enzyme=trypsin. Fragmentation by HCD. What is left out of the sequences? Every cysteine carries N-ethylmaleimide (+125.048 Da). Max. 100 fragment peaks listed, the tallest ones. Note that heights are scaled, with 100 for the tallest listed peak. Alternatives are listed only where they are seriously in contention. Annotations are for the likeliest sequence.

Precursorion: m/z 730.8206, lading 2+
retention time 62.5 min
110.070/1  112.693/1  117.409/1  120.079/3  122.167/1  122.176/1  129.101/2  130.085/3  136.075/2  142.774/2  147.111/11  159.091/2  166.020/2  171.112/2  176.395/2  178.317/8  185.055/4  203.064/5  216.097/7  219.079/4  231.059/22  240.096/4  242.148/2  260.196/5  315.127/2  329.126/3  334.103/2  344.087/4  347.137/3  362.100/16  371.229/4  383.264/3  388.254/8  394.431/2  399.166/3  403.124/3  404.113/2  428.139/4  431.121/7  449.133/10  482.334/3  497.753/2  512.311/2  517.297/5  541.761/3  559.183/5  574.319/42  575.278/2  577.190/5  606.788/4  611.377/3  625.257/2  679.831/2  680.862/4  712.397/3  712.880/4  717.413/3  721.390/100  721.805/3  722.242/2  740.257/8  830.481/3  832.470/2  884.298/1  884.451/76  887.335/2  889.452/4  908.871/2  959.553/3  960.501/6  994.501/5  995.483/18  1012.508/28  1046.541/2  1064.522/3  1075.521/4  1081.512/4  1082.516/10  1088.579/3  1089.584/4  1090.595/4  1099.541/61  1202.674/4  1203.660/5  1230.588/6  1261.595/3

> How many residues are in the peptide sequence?
Number of residues: 12.

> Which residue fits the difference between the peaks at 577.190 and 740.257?
With a residue mass of 163.063, tyrosine (Y) matches the gap of 163.067.

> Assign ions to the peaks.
{"imm. F": 120.079, "y1-H2O": 129.101, "y1-NH3": 130.085, "imm. Y": 136.075, "y1": 147.111, "a2": 203.064, "internal SQ": 216.097, "internal MS": 219.079, "b2": 231.059, "internal QL": 242.148, "y2": 260.196, "internal GEQ": 315.127, "internal MSQ-H2O": 329.126, "a3": 334.103, "b3-H2O": 344.087, "internal MSQ": 347.137, "b3": 362.100, "y3-NH3": 371.229, "y3": 388.254, "b4-H2O": 431.121, "b4": 449.133, "y8-H2O 2+": 497.753, "y4": 517.297, "y9-NH3 2+": 541.761, "b5-H2O": 559.183, "y5": 574.319, "b5": 577.190, "y10-H2O 2+": 606.788, "y6": 721.390, "parent-H2O 2+": 721.805, "b6-H2O": 722.242, "b6": 740.257, "y7": 884.451, "b7": 887.335, "y8-H2O": 994.501, "y8-NH3": 995.483, "y8": 1012.508, "y9-NH3": 1082.516, "y9": 1099.541, "y10": 1230.588}

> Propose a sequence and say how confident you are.
N(deam)DMSQYFGEQLK [very strong]